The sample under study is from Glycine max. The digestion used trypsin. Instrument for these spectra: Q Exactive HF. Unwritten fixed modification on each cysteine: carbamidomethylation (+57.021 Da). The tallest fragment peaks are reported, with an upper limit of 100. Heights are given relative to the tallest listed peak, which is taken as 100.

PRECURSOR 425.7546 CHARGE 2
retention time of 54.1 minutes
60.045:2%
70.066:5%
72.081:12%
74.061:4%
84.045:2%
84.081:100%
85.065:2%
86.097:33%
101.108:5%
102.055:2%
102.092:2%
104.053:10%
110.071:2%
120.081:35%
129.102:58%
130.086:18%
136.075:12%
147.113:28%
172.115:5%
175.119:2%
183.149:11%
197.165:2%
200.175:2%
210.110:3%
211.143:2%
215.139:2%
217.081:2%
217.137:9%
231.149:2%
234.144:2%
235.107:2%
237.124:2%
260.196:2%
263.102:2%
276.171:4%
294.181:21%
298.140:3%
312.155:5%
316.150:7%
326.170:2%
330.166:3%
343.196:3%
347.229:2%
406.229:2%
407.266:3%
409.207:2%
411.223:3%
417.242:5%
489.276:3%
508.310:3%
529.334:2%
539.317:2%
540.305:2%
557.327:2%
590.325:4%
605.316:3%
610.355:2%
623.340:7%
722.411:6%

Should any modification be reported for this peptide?
No, there is none to report.

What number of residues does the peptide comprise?
It has 7 residues.

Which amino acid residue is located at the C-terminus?
Lysine, K.

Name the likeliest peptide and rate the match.
KVDTIFK
Conf.: very high, 99%

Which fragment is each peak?
72.081 (immonium V), 74.061 (immonium T), 84.081 (immonium K-NH3), 86.097 (immonium L/I), 101.108 (a1), 120.081 (immonium F), 129.102 (y1-H2O), 130.086 (y1-NH3), 147.113 (y1), 200.175 (a2), 211.143 (b2-NH3), 276.171 (y2-H2O), 294.181 (y2), 298.140 (int(VDT-H2O)), 312.155 (int(DTI-H2O)), 316.150 (int(VDT)), 326.170 (b3-NH3), 330.166 (int(DTI)), 343.196 (b3), 407.266 (y3), 417.242 (prec-NH3 2+), 508.310 (y4), 529.334 (a5), 539.317 (b5-H2O), 540.305 (b5-NH3), 557.327 (b5), 623.340 (y5), 722.411 (y6)

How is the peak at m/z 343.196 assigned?
m/z 343.196 is due to b3, that is, the first 3 residues (KVD), charge 1+.

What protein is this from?
Ribosome-recycling factor, chloroplastic (GLYMA_10G026900, K7LH22), residues 277 to 283 (not unique: other genes encoding it, 1).

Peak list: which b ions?
b3 and b5.

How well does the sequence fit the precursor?
Expected m/z 425.7553; deviation -1.6 ppm.